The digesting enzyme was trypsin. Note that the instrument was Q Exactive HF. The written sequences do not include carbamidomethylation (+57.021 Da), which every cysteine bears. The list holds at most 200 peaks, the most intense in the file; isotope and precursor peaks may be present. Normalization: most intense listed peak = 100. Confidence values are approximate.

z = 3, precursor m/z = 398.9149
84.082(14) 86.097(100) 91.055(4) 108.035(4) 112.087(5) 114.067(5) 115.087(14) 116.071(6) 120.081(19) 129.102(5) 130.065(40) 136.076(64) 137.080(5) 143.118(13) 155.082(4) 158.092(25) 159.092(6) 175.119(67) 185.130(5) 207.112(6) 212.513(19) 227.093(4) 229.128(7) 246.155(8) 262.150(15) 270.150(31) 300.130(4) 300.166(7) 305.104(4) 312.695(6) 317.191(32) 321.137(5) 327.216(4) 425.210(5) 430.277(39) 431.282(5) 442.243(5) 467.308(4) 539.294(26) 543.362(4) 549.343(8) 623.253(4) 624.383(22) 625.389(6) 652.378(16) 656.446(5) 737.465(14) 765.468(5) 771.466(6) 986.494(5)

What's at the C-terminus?
It is arginine (R).

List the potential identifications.
PGIRDLIIAAR
Confidence in the match: almost certain

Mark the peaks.
86.10 -> imm L/I, 175.12 -> y1, 430.28 -> y4, 317.19 -> y3, 270.15 -> b5(2+), 539.29 -> b5, 158.09 -> y1-NH3, 624.38 -> a6, 652.38 -> b6, 737.47 -> a7, 549.34 -> y10(2+), 246.16 -> y2, 300.17 -> y3-NH3, 229.13 -> y2-NH3, 625.39 -> a6 iso1, 771.47 -> y7, 185.13 -> int. IA, 442.24 -> int. GIRD, 112.09 -> imm R-NH3, 765.47 -> b7, 656.45 -> y6, 431.28 -> y4 iso1, 155.08 -> b2, 543.36 -> y5, 327.22 -> int. GIR

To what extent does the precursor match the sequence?
Using the theoretical m/z of 398.9154, one obtains an error of -1.3 ppm.